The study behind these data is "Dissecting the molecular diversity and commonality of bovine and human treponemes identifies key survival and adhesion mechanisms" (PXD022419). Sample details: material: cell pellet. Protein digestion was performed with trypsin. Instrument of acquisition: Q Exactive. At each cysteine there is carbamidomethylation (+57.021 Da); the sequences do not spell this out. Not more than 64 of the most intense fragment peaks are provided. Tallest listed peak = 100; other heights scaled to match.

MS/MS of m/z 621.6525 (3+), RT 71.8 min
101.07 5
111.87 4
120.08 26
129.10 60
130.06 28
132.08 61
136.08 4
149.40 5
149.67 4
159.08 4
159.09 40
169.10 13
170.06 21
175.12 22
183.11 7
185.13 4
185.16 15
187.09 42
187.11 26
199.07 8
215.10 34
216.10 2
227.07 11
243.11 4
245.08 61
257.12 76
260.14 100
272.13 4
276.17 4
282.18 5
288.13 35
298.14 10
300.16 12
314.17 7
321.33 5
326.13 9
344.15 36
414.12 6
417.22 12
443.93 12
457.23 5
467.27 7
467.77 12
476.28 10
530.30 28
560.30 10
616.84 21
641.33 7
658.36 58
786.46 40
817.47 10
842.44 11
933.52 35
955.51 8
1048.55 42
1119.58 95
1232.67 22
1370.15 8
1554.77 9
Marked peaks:
immonium Q: 101.07
immonium F: 120.08
immonium W: 159.09
y1+: 175.12
int. LA: 185.13
int. DV-CO: 187.11
int. DV: 215.10
int. ED-H2O: 227.07
int. ED: 245.08
a2+: 260.14
y2-NH3+: 272.13
int. FK: 276.17
b2+: 288.13
int. LAD: 300.16
int. EDV-H2O: 326.13
int. EDV: 344.15
y3+: 417.22
int. EDVL: 457.23
y7++: 467.27
y4+: 530.30
y9++: 560.30
y10++: 616.84
y5-NH3+: 641.33
y5+: 658.36
y6+: 786.46
y7+: 933.52
y8+: 1048.55
y9+: 1119.58
y10+: 1232.67
Proposed sequence: TWEDVLADFKQLQNR [0.98]
Mods: none; Formula: C83H127N23O26; Cleavages seen: 10 of 14; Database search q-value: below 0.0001; Measured neutral mass: 1861.936 Da